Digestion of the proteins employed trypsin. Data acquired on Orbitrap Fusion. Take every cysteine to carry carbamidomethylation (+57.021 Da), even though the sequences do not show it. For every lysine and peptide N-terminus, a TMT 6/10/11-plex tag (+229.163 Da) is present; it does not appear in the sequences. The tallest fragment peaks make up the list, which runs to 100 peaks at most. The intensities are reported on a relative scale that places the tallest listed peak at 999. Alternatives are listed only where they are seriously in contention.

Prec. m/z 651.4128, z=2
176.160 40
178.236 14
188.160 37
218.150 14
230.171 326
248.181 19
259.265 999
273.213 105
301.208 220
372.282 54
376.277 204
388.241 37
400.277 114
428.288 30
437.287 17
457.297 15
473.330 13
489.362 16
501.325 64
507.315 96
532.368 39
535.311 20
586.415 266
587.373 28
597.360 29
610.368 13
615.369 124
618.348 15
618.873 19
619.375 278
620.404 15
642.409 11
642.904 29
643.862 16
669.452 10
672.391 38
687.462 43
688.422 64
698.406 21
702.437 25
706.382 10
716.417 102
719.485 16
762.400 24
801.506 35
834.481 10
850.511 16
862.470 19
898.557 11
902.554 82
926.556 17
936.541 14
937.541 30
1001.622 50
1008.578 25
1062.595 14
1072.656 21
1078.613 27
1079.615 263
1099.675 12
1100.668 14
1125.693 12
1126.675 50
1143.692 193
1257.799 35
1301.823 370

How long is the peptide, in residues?
It has 8 residues.

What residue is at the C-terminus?
Lysine [K].

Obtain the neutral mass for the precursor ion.
That works out to 1300.811 Da: (m/z − 1.00728) × 2.

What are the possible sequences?
AVTNTPIK
Match confidence: 99%
Not ruled out: nothing close

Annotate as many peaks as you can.
376.277 = y1; 489.362 = y2; 586.415 = y3; 687.462 = y4; 801.506 = y5; 902.554 = y6; 1001.622 = y7; 301.208 = b1; 400.277 = b2; 501.325 = b3; 615.369 = b4; 716.417 = b5; 926.556 = b7; 669.452 = y4-18; 597.360 = b4-18; 698.406 = b5-18; 273.213 = a1; 372.282 = a2; 473.330 = a3; 587.373 = a4; 688.422 = a5; 898.557 = a7; 642.409 = parent-18(2+); 642.904 = parent-17(2+); 1301.823 = parent; 230.171 = cleaved tag

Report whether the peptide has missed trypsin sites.
None.

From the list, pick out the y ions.
y1, y2, y3, y4, y5, y6 and y7.

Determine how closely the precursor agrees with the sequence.
With a calculated m/z of 651.4133, the error comes to -0.8 ppm.